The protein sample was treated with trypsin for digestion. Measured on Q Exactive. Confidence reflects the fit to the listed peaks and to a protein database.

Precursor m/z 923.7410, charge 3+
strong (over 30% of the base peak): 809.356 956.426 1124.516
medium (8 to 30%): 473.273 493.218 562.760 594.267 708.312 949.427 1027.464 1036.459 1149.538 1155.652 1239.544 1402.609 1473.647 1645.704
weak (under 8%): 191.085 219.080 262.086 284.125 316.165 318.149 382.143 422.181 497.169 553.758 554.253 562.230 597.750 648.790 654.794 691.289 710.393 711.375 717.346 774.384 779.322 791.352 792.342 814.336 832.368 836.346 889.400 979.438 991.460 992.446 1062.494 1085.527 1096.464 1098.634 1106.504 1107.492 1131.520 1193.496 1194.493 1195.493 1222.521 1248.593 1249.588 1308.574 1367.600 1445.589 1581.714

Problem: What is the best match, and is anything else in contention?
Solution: SIKTGDDDFGLM[Oxidation]AYDPAFTNTASC[Carbamidomethyl]R - almost certain

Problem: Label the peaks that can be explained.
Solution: 191.09 internal M[Oxidation]A-CO, 219.08 internal M[Oxidation]A, 284.13 internal DPA, 316.17 internal PAF, 318.15 internal GLM[Oxidation], 382.14 internal M[Oxidation]AY, 422.18 y3, 493.22 y4, 497.17 internal M[Oxidation]AYD, 553.76 y10-H2O++, 554.25 y10-NH3++, 562.76 y10++, 594.27 y5, 648.79 b12++, 691.29 y6-NH3, 708.31 y6, 717.35 b7, 791.35 y7-H2O, 809.36 y7, 814.34 y22+++, 832.37 b8, 956.43 y8, 979.44 b9, 1027.46 y9, 1036.46 b10, 1106.50 y10-H2O, 1107.49 y10-NH3, 1124.52 y10, 1149.54 b11, 1222.52 y11-NH3, 1239.54 y11, 1402.61 y12, 1473.65 y13, 1581.71 b15-CH4SO, 1645.70 b15